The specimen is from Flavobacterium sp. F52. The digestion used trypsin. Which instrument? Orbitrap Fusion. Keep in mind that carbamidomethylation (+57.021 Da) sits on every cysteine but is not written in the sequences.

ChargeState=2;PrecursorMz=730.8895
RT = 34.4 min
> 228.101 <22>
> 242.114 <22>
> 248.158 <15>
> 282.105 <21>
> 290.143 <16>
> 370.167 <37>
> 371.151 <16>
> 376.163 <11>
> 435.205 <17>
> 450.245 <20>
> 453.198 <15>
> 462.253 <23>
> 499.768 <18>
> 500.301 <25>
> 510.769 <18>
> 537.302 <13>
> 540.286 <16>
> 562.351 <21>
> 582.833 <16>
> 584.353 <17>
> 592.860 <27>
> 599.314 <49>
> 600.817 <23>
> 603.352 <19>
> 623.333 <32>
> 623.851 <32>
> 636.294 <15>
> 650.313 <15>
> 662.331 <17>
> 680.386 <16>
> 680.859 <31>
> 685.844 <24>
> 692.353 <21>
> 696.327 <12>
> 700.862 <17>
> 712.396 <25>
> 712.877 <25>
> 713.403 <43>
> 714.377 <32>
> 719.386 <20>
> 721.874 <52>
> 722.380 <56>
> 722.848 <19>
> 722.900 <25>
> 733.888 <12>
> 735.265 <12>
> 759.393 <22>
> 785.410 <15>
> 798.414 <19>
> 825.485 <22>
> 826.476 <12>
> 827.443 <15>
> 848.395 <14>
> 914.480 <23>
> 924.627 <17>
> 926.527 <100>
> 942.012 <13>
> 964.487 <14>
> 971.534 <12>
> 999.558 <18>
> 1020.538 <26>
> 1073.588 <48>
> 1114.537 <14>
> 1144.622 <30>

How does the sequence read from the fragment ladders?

Taking the precursor at m/z 730.8895 with its charge of 2+, we get a neutral mass of 1459.764 Da.

Stepping through the y ions from the C-terminus, beginning from water plus a proton (19.018):
y2 248.158: +229.140 = possibly K + T
y4 462.253: +214.095 = possibly D + V
y5 599.314: +137.061 = H
y6 712.396: +113.082 = L/I
y7 825.485: +113.089 = L/I
y8 926.527: +101.042 = T
y9 1073.588: +147.061 = F
y10 1144.622: +71.034 = A
From: last y ion; to: whole peptide (MH+); difference: 316.15 = possibly C(+57.02) + R

b-ion series, N-terminus onward, starting at 1.007 (a proton):
b 636.294: +635.287 = unidentified residues
b 1114.537: +478.243 = unidentified residues
What remains between the final b ion and the whole peptide (MH+, less water)? 328.22 = unidentified residues

Between the cleavages of b 1114.537 and y 462.253, by the precursor mass: 115.01 = D
Between the cleavages of b 1114.537 and y 248.158, by the precursor mass: 99.08 = V

So far the sequence reads [316.15 Da]AFTLLHDV[229.140 Da], with masses in place of the unread parts. Mass does not tell L from I, so L stands for either.

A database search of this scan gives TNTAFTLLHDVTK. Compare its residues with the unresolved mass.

TNT weighs 316.138, for the gap of 316.15.
TK weighs 229.143, for the gap of 229.140.
Calculated mass 1459.767 Da; observed 1459.764 Da.

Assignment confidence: very high, 99%
Ions assigned:
y2 248.158
b4-18 370.167
b4-17 371.151
y4 462.253
y9(2+) 537.302
y5 599.314
y11(2+) 623.333
b6 636.294
y6 712.396
prec-18(2+) 721.874
prec-17(2+) 722.380
y7 825.485
y8 926.527
y9 1073.588
b10 1114.537
y10 1144.622